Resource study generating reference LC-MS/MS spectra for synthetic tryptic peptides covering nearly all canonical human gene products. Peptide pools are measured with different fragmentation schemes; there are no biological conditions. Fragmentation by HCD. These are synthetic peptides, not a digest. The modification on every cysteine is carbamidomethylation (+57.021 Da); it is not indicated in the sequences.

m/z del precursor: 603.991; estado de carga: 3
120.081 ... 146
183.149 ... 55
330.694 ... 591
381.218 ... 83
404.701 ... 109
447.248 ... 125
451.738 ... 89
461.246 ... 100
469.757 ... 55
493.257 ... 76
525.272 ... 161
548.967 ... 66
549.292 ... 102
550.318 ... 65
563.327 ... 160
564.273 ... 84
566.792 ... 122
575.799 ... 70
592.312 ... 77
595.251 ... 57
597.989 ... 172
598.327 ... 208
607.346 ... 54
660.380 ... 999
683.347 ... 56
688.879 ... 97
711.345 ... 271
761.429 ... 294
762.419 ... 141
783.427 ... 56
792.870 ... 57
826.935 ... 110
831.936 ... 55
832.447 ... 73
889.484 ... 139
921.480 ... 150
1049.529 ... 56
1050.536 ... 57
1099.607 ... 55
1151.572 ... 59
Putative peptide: FPESHLPIQTPGAFLR
Conf.: firm
Runners-up: none
Modifications: none | Molecular formula: C85H128N22O22 | Theoretical neutral mass: 1808.9574 Da | Share of listed intensity explained: 77% | Bonds covered: 8 of 15 | Observed mass: 1808.951 Da
Peak annotations: 660.380 y6; 330.694 y6(2+); 761.429 y7; 711.345 b6; 598.327 prec-NH3(3+); 597.989 prec-H2O(3+); 525.272 b9(2+); 563.327 y5; 921.480 b8; 120.081 imm F; 889.484 y8; 566.792 b10-H2O(2+); 404.701 b7(2+); 461.246 b8(2+); 564.273 internal-PESHL; 381.218 y7(2+); 575.799 b10(2+); 550.318 y10(2+); 1050.536 b9+i; 1049.529 b9; 683.347 a6; 783.427 y14(2+); 831.936 y15(2+); 1099.607 y10